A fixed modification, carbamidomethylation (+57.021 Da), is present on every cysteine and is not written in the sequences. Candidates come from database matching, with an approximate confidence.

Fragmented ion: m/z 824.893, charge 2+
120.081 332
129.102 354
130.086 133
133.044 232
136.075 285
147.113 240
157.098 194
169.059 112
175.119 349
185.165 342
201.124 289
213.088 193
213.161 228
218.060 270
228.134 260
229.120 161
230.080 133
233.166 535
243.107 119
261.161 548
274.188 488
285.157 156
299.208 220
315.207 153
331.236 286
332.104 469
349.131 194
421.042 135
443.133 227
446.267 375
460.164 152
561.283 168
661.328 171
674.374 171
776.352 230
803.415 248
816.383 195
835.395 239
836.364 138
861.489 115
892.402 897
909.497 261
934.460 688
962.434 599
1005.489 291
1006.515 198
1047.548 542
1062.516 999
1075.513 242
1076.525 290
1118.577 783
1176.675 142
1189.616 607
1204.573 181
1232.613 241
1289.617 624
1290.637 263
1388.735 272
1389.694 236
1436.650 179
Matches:
* CGNQAALMELDDALK 50%
* CGNQAAIMELDDALK 50%
Peak annotations under the best match: y1-H2O 129.102, y1-NH3 130.086, a1 133.044, y1 147.113, b2 218.060, y3 331.236, b3 332.104, b4-NH3 443.133, y4 446.267, b4 460.164, y5 561.283, y6 674.374, y7 803.415, parent-NH3++ 816.383, y8 934.460, y9 1047.548, y10 1118.577, y11 1189.616
Another precursor seems to contribute: LVTMQIWDTAGQER [z=2] - y1 175.119, b2 213.161, y6 661.328, y7 776.352, y8 962.434, y9 1075.513

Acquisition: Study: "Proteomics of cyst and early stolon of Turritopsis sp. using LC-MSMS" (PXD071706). Proteomic comparison of mechanical injury-induced cysts and early stolons of the immortal jellyfish Turritopsis sp., focusing on extracellular signal sensing and translation initiation. Three biological replicates of each stage were analysed label-free. Peptides were produced with trypsin as the protease. MS2 spectra: HCD, acquired on LTQ Orbitrap.